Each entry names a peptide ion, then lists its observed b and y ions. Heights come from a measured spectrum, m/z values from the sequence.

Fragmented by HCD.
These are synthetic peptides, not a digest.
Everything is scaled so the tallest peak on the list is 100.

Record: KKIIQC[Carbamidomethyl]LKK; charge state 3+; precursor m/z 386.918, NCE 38
129.102 / 100 b2^2+
147.113 / 13 y1
242.186 / 10 b4^2+
257.197 / 7 b2
275.208 / 14 y2
370.281 / 5 b3
388.292 / 5 y3
548.323 / 10 y4
676.381 / 4 y5
789.465 / 6 y6
902.549 / 3 y7

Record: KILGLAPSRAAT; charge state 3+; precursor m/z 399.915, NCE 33
120.066 / 15 y1
191.103 / 1 y2
206.650 / 1 b4^2+
242.186 / 3 b2
262.140 / 1 y3
263.192 / 1 b5^2+
298.710 / 1 b6^2+
301.666 / 92 y6^2+
337.185 / 1 y7^2+
355.270 / 2 b3
412.292 / 27 b4
418.241 / 5 y4
468.803 / 1 b9^2+
504.322 / 1 b10^2+
505.273 / 46 y5
525.376 / 51 b5
539.840 / 1 b11^2+
596.413 / 5 b6
602.326 / 100 y6
673.363 / 4 y7
843.468 / 1 y9

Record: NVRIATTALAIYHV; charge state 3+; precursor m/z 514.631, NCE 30
118.086 / 58 y1
255.145 / 59 y2
358.211 / 10 y6^2+
370.220 / 14 b3
378.722 / 9 b7^2+
414.240 / 12 b8^2+
418.208 / 46 y3
531.293 / 45 y4
554.341 / 16 b5
602.330 / 90 y5
655.389 / 17 b6
715.414 / 42 y6
756.436 / 38 b7
786.451 / 18 y7
827.473 / 100 b8
940.557 / 8 b9

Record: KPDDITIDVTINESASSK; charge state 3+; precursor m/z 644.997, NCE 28
147.113 / 19 y1
234.145 / 3 y2
321.177 / 9 y3
392.214 / 6 y4
392.216 / 6 b7^2+
418.211 / 10 y8^2+
449.729 / 15 b8^2+
468.735 / 3 y9^2+
479.246 / 20 y5
549.787 / 16 b10^2+
569.293 / 11 b5
608.289 / 20 y6
670.341 / 21 b6
722.332 / 100 y7
783.425 / 19 b7
835.416 / 39 y8
898.452 / 52 b8
936.463 / 37 y9
997.520 / 29 b9
1098.568 / 22 b10

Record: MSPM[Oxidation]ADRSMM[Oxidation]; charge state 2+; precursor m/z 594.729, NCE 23
166.053 / 11 y1
219.080 / 3 b2
485.693 / 100 y8^2+
529.209 / 6 y9^2+
534.205 / 1 b5
655.254 / 1 y5
726.291 / 3 y6
873.326 / 2 y7
970.379 / 8 y8
1023.406 / 4 b9
1057.411 / 1 y9

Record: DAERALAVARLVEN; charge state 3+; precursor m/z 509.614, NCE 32
133.061 / 63 y1
187.071 / 5 b2
236.611 / 1 b4^2+
262.103 / 5 y2
272.130 / 4 b5^2+
315.682 / 1 y5^2+
316.114 / 1 b3
328.672 / 3 b6^2+
361.172 / 1 y3
364.190 / 4 b7^2+
400.735 / 1 y7^2+
413.725 / 1 b8^2+
449.243 / 1 b9^2+
472.215 / 5 b4
474.256 / 1 y4
527.294 / 25 b10^2+
543.252 / 17 b5
583.836 / 21 b11^2+
606.365 / 1 y11^2+
630.357 / 6 y5
633.370 / 48 b12^2+
656.336 / 19 b6
670.886 / 10 y12^2+
697.891 / 100 b13^2+
701.394 / 27 y6
706.404 / 1 y13^2+
727.373 / 36 b7
800.462 / 12 y7
826.442 / 4 b8
871.500 / 6 y8
897.479 / 1 b9

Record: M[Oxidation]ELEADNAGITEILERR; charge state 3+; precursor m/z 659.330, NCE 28
166.114 / 3 y2^2+
175.119 / 3 y1
277.085 / 31 b2
331.220 / 4 y2
390.169 / 26 b3
458.764 / 1 y7^2+
519.212 / 4 b4
543.817 / 4 y9^2+
579.336 / 4 y10^2+
636.357 / 25 y11^2+
686.431 / 1 y5
693.870 / 23 y12^2+
729.389 / 60 y13^2+
793.910 / 100 y14^2+
850.452 / 84 y15^2+
914.974 / 14 y16^2+

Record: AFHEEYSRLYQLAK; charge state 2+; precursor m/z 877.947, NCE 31
147.113 / 20 y1
218.150 / 24 y2
331.234 / 25 y3
356.172 / 42 b3
459.293 / 11 y4
485.214 / 21 b4
510.730 / 4 b8^2+
567.272 / 8 b9^2+
614.257 / 16 b5
622.356 / 8 y5
648.804 / 15 b10^2+
700.364 / 3 y11^2+
712.833 / 100 b11^2+
735.440 / 4 y6
768.894 / 71 y12^2+
769.375 / 88 b12^2+
777.320 / 4 b6
804.894 / 29 b13^2+
842.428 / 8 y13^2+
891.541 / 3 y7
978.573 / 9 y8
1020.453 / 9 b8
1133.537 / 7 b9
1141.636 / 15 y9
1270.679 / 21 y10
1296.601 / 18 b10
1399.722 / 19 y11
1424.659 / 15 b11
1537.743 / 10 b12

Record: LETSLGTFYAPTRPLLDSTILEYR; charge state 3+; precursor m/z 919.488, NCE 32
175.119 / 31 y1
243.134 / 62 b2
338.182 / 35 y2
344.182 / 12 b3
431.214 / 3 b4
580.309 / 6 y4
837.465 / 43 y14^2+
872.983 / 35 y15^2+
881.473 / 28 y7
954.515 / 52 y16^2+
996.500 / 5 y8
1028.049 / 44 y17^2+
1078.573 / 27 y18^2+
1107.084 / 100 y19^2+
1163.626 / 24 y20^2+
1207.142 / 16 y21^2+
1257.666 / 36 y22^2+
1319.721 / 10 y11

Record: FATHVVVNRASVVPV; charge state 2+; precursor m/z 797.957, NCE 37
118.086 / 1 y1
215.139 / 100 y2
219.113 / 12 b2
314.207 / 4 y3
457.219 / 23 b4
512.788 / 4 b9^2+
548.307 / 5 b10^2+
556.288 / 18 b5
591.823 / 33 b11^2+
641.357 / 10 b12^2+
655.356 / 9 b6
690.891 / 4 b13^2+
727.446 / 5 y7
754.425 / 3 b7
841.489 / 8 y8
940.557 / 21 y9
1024.569 / 2 b9
1039.626 / 55 y10
1138.694 / 32 y11
1182.638 / 6 b11
1275.753 / 6 y12
1281.706 / 12 b12
1380.775 / 8 b13